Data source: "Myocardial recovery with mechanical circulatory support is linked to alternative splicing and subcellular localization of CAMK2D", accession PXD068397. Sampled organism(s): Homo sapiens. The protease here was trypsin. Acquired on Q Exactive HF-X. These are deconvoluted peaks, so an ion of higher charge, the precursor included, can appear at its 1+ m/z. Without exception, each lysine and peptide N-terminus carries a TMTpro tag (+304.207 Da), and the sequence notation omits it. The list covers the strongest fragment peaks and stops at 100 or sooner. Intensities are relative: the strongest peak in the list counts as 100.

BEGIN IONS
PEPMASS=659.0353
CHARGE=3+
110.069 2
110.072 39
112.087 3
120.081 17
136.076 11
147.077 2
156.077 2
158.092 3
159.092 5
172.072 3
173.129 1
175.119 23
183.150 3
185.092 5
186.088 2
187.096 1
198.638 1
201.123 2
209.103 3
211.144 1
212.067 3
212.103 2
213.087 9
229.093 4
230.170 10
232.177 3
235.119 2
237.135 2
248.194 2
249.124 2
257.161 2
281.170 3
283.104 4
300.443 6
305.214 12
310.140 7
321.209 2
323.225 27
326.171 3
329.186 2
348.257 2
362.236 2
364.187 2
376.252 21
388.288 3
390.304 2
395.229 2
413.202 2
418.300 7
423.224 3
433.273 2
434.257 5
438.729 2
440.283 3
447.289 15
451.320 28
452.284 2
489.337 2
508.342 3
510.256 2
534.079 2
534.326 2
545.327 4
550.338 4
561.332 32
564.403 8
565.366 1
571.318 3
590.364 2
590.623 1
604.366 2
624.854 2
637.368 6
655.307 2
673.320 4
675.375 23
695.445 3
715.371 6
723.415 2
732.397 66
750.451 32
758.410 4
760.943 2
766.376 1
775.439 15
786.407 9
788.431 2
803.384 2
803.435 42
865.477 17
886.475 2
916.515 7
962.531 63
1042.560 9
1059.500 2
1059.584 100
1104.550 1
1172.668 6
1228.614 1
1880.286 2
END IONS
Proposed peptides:
#1 AANNGALPPDLSYIVR | 99%
PTMs: only the fixed ones; Elemental formula: C82[13C]7H144N22[15N]2O26; Share of listed intensity explained: 69%; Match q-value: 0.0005; Source protein: Cytochrome c1, heme protein, mitochondrial (CYC1, P08574); Residues: 187-202
Annotated peaks: 175.119 y(1), 550.338 y(4), 637.368 y(5), 750.451 y(6), 865.477 y(7), 962.531 y(8), 1059.584 y(9), 1172.668 y(10), 376.252 b(1), 447.289 b(2), 561.332 b(3), 675.375 b(4), 732.397 b(5), 803.435 b(6), 916.515 b(7), 158.092 y(1)-NH3, 257.161 y(2)-NH3, 1042.560 y(9)-NH3, 715.371 b(5)-NH3, 786.407 b(6)-NH3, 348.257 a(1), 775.439 a(6), 172.072 internal-NG, 173.129 internal-LS-CO, 183.150 internal-LP-CO, 185.092 internal-PD-CO, 186.088 internal-AN, 201.123 internal-LS, 211.144 internal-LP, 213.087 internal-PD, 229.093 internal-NN, 310.140 internal-PPD, 326.171 internal-PDL, 364.187 internal-LSY, 413.202 internal-PDLS, 423.224 internal-LPPD, 510.256 internal-PPDLS, 673.320 internal-PPDLSY, 112.087 R-NH3 immonium, 136.076 Y immonium, 305.214 cleaved tag